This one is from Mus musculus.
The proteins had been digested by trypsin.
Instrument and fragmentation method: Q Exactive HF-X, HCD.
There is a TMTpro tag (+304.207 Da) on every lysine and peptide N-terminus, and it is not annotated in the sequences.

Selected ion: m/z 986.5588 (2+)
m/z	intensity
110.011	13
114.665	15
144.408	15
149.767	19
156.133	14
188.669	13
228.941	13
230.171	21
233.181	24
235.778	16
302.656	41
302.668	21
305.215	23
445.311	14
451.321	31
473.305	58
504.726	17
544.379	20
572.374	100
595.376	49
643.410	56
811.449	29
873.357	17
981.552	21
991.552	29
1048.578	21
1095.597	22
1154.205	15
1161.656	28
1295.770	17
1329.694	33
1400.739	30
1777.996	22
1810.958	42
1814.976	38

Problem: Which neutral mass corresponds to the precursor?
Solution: Neutral mass = 2 × (m/z − 1.00728) = 1971.103 Da.

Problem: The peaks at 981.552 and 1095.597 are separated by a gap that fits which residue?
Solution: The separation is 114.045, consistent with asparagine (N) at residue mass 114.043.

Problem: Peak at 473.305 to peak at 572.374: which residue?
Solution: Gap: 99.069 | Match: valine (V) | Residue mass: 99.068

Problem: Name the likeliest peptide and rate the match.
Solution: {"PAVASFNGLSEGSK": 0.99}

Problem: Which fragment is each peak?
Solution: y1 = 451.321, y3 = 595.376, y5 = 811.449, y7 = 981.552, y8 = 1095.597, y10 = 1329.694, y11 = 1400.739, b2 = 473.305, b3 = 572.374, b4 = 643.410, b7 = 991.552, b8 = 1048.578, b9 = 1161.656, a2 = 445.311, a3 = 544.379, whole tag = 305.215

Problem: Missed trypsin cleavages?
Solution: No site was missed.

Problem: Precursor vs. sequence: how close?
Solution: The mass error is +5.5 ppm, as the calculated m/z is 986.5534.

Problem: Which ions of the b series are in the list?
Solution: b2, b3, b4, b7, b8 and b9.